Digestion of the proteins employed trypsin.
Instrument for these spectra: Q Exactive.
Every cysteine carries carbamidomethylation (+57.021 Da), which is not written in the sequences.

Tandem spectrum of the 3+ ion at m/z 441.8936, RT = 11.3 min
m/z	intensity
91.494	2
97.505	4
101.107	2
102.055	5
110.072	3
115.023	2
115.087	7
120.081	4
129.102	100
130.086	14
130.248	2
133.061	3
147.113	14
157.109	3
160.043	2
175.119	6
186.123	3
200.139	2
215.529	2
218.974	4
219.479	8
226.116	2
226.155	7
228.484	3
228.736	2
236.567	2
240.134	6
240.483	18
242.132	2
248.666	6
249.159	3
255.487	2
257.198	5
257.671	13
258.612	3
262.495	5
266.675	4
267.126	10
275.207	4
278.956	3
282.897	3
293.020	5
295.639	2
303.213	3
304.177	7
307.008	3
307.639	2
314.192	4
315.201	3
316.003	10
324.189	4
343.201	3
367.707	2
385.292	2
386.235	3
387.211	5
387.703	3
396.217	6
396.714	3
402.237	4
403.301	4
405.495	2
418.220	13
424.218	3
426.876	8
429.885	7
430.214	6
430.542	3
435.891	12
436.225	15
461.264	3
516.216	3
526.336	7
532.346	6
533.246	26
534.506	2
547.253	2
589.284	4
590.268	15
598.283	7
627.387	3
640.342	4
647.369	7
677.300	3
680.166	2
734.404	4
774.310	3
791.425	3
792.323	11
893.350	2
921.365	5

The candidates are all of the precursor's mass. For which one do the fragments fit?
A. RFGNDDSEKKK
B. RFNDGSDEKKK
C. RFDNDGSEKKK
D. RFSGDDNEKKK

B

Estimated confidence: 99%
Peaks accounted for:
129.102	y1-H2O+
533.246	b4+
436.225	parent-H2O+++ iso1
590.268	b5+
147.113	y1+
130.086	y1-NH3+
257.671	y4-H2O++
418.220	b3+
435.891	parent-H2O+++
792.323	b7+
267.126	b4++
304.177	b2+
647.369	y5+
396.217	y7++
532.346	y4+
257.198	y2-H2O+
921.365	b8+
102.055	Imm-E
387.211	y7-H2O++
589.284	b10++
324.189	y5++
275.207	y2+
734.404	y6+
120.081	Imm-F
403.301	y3+
266.675	y4++
774.310	b7-H2O+
258.612	b4-NH3++
791.425	y7+
677.300	b6+
516.216	b4-NH3+
387.703	y7-NH3++
101.107	Imm-K
385.292	y3-H2O+
367.707	y6++
295.639	b5++